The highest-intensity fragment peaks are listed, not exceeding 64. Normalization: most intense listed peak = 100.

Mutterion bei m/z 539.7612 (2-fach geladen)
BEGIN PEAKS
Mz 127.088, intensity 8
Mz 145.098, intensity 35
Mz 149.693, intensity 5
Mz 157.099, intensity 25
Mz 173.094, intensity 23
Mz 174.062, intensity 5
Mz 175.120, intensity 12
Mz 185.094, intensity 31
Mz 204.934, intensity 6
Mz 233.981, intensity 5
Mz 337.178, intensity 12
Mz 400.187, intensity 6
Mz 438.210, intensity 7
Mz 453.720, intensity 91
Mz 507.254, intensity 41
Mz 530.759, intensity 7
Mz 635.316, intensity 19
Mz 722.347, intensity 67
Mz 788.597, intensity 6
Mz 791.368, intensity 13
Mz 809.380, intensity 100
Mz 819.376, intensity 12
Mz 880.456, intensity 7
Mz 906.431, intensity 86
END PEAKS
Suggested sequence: ATPSSQGSTSR, very high, 99%
Error: +2.6 ppm
Bond coverage: 6 of 10
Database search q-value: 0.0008
Species: Trichoplusia ni
Ions assigned: [(145.10, "a2"), (157.10, "int. PS-CO"), (173.09, "b2"), (175.12, "y1"), (185.09, "int. PS"), (400.19, "int. PSSQ"), (453.72, "y9(2+)"), (507.25, "y5"), (530.76, "precursor-H2O(2+)"), (635.32, "y6"), (722.35, "y7"), (791.37, "y8-H2O"), (809.38, "y8"), (906.43, "y9")]

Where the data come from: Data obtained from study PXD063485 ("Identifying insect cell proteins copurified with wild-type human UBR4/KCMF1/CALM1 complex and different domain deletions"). The sample was taken from Trichoplusia ni. Experimental condition: strain: High Five cells; material: purified recombinant human UBR4/KCMF1/CALM1 complex with copurified insect proteins; extract: HisTrap affinity and size-exclusion purification. Peptides were generated by digestion with trypsin. Recorded with HCD fragmentation (instrument: Orbitrap Exploris 480).